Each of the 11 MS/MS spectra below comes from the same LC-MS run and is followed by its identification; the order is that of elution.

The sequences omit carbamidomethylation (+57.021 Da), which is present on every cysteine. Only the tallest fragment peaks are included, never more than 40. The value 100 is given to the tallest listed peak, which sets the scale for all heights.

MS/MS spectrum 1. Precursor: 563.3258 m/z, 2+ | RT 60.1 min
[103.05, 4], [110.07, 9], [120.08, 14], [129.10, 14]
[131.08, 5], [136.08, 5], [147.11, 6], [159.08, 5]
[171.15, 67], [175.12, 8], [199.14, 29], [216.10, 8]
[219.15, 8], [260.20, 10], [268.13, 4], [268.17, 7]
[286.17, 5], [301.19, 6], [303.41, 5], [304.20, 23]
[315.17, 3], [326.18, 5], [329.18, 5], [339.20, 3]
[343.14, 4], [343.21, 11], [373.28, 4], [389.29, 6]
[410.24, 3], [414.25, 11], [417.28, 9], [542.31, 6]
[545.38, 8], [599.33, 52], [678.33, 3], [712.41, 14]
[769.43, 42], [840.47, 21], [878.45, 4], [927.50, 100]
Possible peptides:
#1 VVSAGLGQAPAR, probability 99%
Theoretical neutral mass: 1124.6302 Da
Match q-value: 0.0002
Marked peaks: [(175.12, "y1"), (343.21, "y3"), (414.25, "y4"), (542.31, "y5"), (599.33, "y6"), (712.41, "y7"), (769.43, "y8"), (840.47, "y9"), (927.50, "y10"), (199.14, "b2"), (286.17, "b3"), (326.18, "y3-NH3"), (268.17, "b3-H2O"), (339.20, "b4-H2O"), (171.15, "a2"), (131.08, "internal-SA-CO"), (159.08, "internal-SA"), (216.10, "internal-SAG"), (315.17, "internal-VSAG"), (329.18, "internal-SAGL")]

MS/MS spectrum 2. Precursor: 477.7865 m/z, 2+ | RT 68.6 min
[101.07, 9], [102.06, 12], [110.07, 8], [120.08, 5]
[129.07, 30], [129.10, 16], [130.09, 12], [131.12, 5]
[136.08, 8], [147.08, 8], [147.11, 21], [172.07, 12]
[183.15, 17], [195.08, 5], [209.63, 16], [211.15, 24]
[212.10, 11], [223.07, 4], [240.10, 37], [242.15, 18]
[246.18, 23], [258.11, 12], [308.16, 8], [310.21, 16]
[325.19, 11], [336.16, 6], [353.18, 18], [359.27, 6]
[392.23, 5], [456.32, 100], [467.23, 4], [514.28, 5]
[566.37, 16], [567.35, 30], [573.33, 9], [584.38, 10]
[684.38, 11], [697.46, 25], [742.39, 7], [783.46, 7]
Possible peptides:
#1 EQIQPLVK, probability 99%
Theoretical neutral mass: 953.5546 Da
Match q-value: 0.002
Marked peaks: [(147.11, "y1"), (246.18, "y2"), (359.27, "y3"), (456.32, "y4"), (584.38, "y5"), (697.46, "y6"), (258.11, "b2"), (129.10, "y1-H2O"), (130.09, "y1-NH3"), (567.35, "y5-NH3"), (240.10, "b2-H2O"), (353.18, "b3-H2O"), (102.06, "a1"), (183.15, "internal-PL-CO"), (211.15, "internal-PL"), (242.15, "internal-QI"), (310.21, "internal-PLV"), (101.07, "immonium Q")]

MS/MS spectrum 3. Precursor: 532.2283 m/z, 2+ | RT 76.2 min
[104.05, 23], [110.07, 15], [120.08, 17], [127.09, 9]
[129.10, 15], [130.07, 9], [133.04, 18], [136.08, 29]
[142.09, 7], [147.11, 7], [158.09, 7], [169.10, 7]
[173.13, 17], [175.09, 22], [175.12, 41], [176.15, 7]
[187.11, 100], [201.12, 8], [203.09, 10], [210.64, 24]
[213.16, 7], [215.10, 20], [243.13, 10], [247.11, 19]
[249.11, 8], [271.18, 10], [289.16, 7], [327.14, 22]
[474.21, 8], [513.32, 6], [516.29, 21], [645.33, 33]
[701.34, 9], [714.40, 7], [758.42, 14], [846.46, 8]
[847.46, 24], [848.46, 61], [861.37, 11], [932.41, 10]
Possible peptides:
#1 MACNLFHGN, probability 90%
Theoretical neutral mass: 1062.4375 Da
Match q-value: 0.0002
Marked peaks: [(327.14, "y3"), (474.21, "y4"), (701.34, "y6"), (861.37, "y7"), (932.41, "y8"), (203.09, "b2"), (175.09, "a2"), (104.05, "immonium M"), (110.07, "immonium H"), (120.08, "immonium F"), (133.04, "immonium C(cam)")]

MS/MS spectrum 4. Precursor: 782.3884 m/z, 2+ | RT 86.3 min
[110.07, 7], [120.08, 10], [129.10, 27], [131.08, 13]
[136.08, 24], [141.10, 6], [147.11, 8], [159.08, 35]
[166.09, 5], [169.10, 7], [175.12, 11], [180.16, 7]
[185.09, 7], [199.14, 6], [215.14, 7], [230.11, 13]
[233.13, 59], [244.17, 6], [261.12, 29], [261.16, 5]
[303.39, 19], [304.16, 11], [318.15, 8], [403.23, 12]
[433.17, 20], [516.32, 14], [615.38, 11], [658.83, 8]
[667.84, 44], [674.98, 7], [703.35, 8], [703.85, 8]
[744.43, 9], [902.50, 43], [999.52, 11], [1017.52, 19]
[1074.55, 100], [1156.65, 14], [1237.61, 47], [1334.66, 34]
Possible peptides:
#1 SAAPYGDGTEVLVER, probability 99%
Theoretical neutral mass: 1562.7577 Da
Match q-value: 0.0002
Marked peaks: [(175.12, "y1"), (304.16, "y2"), (403.23, "y3"), (516.32, "y4"), (615.38, "y5"), (744.43, "y6"), (902.50, "y8"), (1017.52, "y9"), (1074.55, "y10"), (1237.61, "y11"), (1334.66, "y12"), (667.84, "y12²⁺"), (703.35, "y13²⁺"), (159.08, "b2"), (230.11, "b3"), (999.52, "y9-H2O"), (658.83, "y12-H2O²⁺"), (131.08, "a2"), (141.10, "internal-AP-CO"), (169.10, "internal-AP"), (233.13, "internal-PY-CO"), (261.12, "internal-PY"), (318.15, "internal-PYG"), (433.17, "internal-PYGD"), (136.08, "immonium Y"), (703.85, "y13²⁺+i")]

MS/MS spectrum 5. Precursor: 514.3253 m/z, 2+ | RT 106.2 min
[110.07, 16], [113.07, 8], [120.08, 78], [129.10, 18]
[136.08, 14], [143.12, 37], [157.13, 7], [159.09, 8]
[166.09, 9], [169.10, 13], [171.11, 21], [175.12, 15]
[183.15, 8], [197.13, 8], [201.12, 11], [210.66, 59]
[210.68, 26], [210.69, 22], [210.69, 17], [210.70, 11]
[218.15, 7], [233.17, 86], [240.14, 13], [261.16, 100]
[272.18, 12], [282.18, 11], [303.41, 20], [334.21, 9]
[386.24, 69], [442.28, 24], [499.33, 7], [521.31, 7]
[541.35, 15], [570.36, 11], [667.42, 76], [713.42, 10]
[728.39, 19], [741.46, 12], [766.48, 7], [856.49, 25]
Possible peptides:
#1 LFVPALPAAK picked at isotope +1, probability 99%
Theoretical neutral mass: 1025.6274 Da
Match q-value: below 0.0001
Marked peaks: [(218.15, "y2"), (386.24, "y4"), (499.33, "y5"), (570.36, "y6"), (667.42, "y7"), (334.21, "y7²⁺"), (766.48, "y8"), (261.16, "b2"), (129.10, "y1-H2O"), (201.12, "y2-NH3"), (233.17, "a2"), (169.10, "internal-PA"), (197.13, "internal-VP"), (240.14, "internal-PAA"), (282.18, "internal-PAL"), (521.31, "internal-PALPAA"), (120.08, "immonium F")]

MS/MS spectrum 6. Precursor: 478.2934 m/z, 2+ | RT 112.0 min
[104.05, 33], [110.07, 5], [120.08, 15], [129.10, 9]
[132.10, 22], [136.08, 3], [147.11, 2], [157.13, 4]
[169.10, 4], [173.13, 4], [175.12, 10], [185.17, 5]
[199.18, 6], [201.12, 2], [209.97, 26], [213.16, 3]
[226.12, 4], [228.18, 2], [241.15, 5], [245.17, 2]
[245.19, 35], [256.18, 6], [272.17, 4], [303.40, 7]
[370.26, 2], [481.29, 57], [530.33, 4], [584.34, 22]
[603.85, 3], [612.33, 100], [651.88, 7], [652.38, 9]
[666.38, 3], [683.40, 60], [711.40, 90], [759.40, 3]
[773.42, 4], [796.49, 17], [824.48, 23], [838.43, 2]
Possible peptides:
#1 RVPQMVLL, probability 98%
Theoretical neutral mass: 954.5685 Da
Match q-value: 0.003
Marked peaks: [(132.10, "y1"), (245.19, "y2"), (256.18, "b2"), (481.29, "b4"), (241.15, "b4²⁺"), (612.33, "b5"), (711.40, "b6"), (824.48, "b7"), (228.18, "a2"), (584.34, "a5"), (683.40, "a6"), (796.49, "a7"), (185.17, "internal-VL-CO"), (213.16, "internal-VL"), (226.12, "internal-PQ"), (104.05, "immonium M")]

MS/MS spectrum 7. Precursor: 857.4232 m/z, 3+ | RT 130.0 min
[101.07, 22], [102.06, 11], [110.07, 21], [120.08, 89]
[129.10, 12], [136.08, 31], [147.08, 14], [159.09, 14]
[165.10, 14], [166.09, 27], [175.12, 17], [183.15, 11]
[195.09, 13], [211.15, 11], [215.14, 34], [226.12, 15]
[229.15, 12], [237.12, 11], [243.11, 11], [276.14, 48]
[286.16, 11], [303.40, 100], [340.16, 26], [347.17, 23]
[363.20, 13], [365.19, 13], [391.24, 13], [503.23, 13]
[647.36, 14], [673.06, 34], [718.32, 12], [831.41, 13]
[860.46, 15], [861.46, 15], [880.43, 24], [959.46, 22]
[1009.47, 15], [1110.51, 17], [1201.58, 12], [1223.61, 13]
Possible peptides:
#1 VWSSFPDTEPSLITEQFNQTSR picked at isotope +1, probability 90%
Theoretical neutral mass: 2568.2132 Da
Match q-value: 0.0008
Marked peaks: [(175.12, "y1"), (363.20, "y3"), (880.43, "y7"), (1009.47, "y8"), (1110.51, "y9"), (1223.61, "y10"), (286.16, "b2"), (237.12, "y4-H2O²⁺"), (101.07, "immonium Q"), (102.06, "immonium E"), (120.08, "immonium F"), (159.09, "immonium W")]

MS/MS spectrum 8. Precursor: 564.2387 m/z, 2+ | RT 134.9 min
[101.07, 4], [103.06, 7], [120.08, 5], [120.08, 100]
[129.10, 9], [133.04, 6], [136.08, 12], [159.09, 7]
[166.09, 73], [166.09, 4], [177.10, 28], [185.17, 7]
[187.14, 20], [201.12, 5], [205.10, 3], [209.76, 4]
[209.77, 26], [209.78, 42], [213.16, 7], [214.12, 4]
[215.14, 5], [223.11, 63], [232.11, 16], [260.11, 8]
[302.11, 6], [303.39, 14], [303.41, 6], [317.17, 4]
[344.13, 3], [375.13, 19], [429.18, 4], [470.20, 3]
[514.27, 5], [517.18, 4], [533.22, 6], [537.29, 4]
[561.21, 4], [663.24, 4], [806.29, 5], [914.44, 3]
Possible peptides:
#1 CVDWMGGVGF, probability 99%
Theoretical neutral mass: 1126.4576 Da
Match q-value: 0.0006
Marked peaks: [(166.09, "y1"), (223.11, "y2"), (260.11, "b2"), (375.13, "b3"), (561.21, "b4"), (806.29, "b7"), (205.10, "y2-H2O"), (133.04, "a1"), (232.11, "a2"), (533.22, "a4"), (214.12, "internal-GGV"), (302.11, "internal-DW"), (120.08, "immonium F"), (159.09, "immonium W")]

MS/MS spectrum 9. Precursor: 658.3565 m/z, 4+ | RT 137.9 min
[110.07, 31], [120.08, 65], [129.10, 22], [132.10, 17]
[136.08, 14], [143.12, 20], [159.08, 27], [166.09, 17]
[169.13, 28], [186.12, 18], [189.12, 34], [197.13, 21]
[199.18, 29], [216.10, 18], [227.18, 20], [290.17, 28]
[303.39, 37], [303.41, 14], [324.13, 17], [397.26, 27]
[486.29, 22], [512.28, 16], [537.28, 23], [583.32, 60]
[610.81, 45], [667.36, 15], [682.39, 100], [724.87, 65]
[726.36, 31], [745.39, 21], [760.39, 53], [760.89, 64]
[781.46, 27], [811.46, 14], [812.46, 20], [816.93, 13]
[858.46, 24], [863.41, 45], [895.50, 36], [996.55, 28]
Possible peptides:
#1 RAATPNDHPLFIDALTNVVADHLK picked at isotope +2, probability 99%
Theoretical neutral mass: 2627.3820 Da
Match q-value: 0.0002
Marked peaks: [(397.26, "y3"), (512.28, "y4"), (583.32, "y5"), (682.39, "y6"), (781.46, "y7"), (895.50, "y8"), (996.55, "y9"), (726.36, "b7"), (863.41, "b8"), (537.28, "b10²⁺"), (610.81, "b11²⁺"), (667.36, "b12²⁺"), (724.87, "b13²⁺"), (760.39, "b14²⁺"), (816.93, "b15²⁺"), (129.10, "y1-H2O"), (216.10, "internal-TN"), (324.13, "internal-ADH"), (110.07, "immonium H"), (120.08, "immonium F"), (760.89, "b14²⁺+i")]

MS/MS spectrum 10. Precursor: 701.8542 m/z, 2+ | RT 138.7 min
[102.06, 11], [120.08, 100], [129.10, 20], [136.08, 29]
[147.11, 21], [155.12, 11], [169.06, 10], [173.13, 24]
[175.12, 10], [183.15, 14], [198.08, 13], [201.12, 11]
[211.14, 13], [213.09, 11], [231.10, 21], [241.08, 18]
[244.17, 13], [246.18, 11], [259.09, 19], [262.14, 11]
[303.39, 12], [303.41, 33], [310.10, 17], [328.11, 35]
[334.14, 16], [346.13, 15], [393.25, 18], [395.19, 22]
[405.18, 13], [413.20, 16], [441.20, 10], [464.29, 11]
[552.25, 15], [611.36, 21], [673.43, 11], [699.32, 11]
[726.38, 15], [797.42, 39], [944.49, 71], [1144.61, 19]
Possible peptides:
#1 EESIFADFAFVK, probability 99%
Theoretical neutral mass: 1401.6816 Da
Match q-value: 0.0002
Marked peaks: [(147.11, "y1"), (246.18, "y2"), (393.25, "y3"), (464.29, "y4"), (611.36, "y5"), (726.38, "y6"), (797.42, "y7"), (944.49, "y8"), (1144.61, "y10"), (259.09, "b2"), (346.13, "b3"), (129.10, "y1-H2O"), (241.08, "b2-H2O"), (328.11, "b3-H2O"), (441.20, "b4-H2O"), (102.06, "a1"), (231.10, "a2"), (173.13, "internal-SI-CO"), (201.12, "internal-SI"), (334.14, "internal-FAD"), (405.18, "internal-ADFA"), (120.08, "immonium F")]

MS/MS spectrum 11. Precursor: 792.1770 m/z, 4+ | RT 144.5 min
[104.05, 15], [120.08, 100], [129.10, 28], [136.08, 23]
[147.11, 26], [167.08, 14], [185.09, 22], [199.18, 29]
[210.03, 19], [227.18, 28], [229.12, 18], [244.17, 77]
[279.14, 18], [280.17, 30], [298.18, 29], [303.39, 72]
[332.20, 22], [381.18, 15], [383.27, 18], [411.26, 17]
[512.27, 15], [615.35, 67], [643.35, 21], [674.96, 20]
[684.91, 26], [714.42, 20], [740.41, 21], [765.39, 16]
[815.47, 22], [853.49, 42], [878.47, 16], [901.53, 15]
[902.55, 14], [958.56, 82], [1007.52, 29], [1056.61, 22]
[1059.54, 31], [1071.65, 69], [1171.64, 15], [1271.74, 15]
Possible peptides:
#1 IIGVMEPLPPNQNTLLEFVDETVGTNVPK picked at isotope +1, probability 85%
Theoretical neutral mass: 3163.6475 Da
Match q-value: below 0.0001
Marked peaks: [(147.11, "y1"), (244.17, "y2"), (615.35, "y6"), (714.42, "y7"), (815.47, "y8"), (1059.54, "y10"), (227.18, "b2"), (383.27, "b4"), (643.35, "b6"), (740.41, "b7"), (853.49, "b8"), (129.10, "y1-H2O"), (765.39, "y14-H2O²⁺"), (199.18, "a2"), (104.05, "immonium M"), (120.08, "immonium F")]

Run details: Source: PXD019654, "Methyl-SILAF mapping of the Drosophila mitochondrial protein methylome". Sample species: Drosophila melanogaster. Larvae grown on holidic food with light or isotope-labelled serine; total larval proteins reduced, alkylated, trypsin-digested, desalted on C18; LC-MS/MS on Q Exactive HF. The digesting enzyme was trypsin. Fragmentation | HCD.